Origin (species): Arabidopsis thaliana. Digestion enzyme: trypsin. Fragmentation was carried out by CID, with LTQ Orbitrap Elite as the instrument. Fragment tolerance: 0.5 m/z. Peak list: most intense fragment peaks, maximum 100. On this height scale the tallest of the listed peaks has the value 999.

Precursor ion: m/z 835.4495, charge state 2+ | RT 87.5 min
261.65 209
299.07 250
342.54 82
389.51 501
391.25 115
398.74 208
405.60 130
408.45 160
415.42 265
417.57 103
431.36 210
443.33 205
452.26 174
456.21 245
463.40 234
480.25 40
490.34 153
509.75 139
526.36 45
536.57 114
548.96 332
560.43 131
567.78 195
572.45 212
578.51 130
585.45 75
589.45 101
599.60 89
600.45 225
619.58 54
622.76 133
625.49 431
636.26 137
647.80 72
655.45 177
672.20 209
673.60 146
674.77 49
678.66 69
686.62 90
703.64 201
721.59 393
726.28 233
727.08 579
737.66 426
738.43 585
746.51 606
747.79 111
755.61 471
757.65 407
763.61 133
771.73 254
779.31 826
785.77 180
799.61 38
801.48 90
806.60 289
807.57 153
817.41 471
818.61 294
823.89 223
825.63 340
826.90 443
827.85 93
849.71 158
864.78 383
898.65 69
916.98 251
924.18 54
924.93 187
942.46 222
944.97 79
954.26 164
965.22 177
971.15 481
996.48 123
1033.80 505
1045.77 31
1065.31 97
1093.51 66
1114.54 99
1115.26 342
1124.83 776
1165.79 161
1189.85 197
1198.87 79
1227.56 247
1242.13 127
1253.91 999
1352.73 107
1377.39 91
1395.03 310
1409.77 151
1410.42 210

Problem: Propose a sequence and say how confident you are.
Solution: {"IFGVEAEVVTSLMFK": "secure, 99%"}

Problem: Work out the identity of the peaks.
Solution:
589.45	a6
625.49	y5
746.51	b7
779.31	y14^2+
825.63	y7
826.90	p-H2O^2+
1045.77	b10
1124.83	y10
1253.91	y11
1352.73	y12
1409.77	y13